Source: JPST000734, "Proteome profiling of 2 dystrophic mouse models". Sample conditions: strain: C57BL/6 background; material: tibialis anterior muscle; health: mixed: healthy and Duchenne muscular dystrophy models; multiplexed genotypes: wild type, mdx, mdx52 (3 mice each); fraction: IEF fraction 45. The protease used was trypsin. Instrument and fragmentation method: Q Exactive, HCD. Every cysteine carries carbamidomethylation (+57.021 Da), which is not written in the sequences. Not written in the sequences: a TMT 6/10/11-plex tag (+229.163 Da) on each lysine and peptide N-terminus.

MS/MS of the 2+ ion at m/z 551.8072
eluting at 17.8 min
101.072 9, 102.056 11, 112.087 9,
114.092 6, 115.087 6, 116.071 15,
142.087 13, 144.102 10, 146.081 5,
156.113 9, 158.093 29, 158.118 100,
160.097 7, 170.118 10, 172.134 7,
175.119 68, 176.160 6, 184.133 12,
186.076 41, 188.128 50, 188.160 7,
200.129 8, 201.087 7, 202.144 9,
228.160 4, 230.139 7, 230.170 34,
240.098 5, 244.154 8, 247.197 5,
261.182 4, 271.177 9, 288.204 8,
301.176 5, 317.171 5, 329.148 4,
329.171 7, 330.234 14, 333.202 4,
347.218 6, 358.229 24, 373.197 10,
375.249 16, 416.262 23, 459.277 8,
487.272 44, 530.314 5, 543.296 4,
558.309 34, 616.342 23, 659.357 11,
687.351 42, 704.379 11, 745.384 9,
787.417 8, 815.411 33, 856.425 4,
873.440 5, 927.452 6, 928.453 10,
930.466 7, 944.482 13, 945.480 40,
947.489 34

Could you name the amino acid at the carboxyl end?
The residue is arginine (R).

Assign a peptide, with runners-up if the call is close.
{"QEAEQLR": 0.99}

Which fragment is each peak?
{"175.12": "y1", "487.27": "b2", "687.35": "b4", "558.31": "b3", "230.17": "whole tag", "815.41": "b5", "158.09": "y1-NH3", "358.23": "b1", "416.26": "y3", "616.34": "y5", "330.23": "a1", "102.06": "E immonium", "659.36": "a4", "373.20": "y6 2+", "101.07": "Q immonium", "271.18": "y2-NH3", "745.38": "y6", "112.09": "R-NH3 immonium", "787.42": "a5", "288.20": "y2", "459.28": "a2", "530.31": "a3", "329.15": "int(AEQ)", "543.30": "prec-NH3 2+"}

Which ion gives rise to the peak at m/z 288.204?
m/z 288.204 = y2; the last 2 residues (LR), charge 1+.

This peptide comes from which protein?
Guanine nucleotide-binding protein G(I)/G(S)/G(T) subunit beta-2 (Gnb2, P62880), residues 9 to 15 (not unique: other genes encoding it, 1).

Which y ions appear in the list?
y1, y2, y3, y5 and y6.